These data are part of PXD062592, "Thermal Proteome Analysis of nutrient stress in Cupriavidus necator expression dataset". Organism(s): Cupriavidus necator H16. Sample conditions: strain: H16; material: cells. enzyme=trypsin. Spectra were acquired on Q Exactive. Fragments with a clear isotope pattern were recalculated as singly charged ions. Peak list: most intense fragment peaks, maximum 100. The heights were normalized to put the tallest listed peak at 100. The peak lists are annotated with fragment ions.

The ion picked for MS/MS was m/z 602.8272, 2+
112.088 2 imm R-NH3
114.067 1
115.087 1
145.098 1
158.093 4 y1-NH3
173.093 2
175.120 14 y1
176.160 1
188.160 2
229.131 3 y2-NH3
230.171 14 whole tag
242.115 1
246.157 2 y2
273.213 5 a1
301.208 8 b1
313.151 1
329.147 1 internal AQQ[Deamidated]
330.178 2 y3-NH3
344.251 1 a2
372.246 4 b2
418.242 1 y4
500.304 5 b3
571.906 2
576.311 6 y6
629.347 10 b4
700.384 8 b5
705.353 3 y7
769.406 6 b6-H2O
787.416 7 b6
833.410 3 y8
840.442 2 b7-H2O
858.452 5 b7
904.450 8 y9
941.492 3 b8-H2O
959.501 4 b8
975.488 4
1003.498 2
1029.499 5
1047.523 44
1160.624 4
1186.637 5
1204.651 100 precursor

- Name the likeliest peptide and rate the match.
  [TMT6plex]-AAQQ[Deamidated]ASATAR
Assignment confidence: 99%

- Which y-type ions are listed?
  y1, y2, y4, y6, y7, y8 and y9.

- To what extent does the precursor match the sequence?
  The theoretical m/z is 602.8278, which gives an error of -1.0 ppm.

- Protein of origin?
  Phasin (phaP1, Q0KBV4), residues 173 to 182.

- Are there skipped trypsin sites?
  It has none.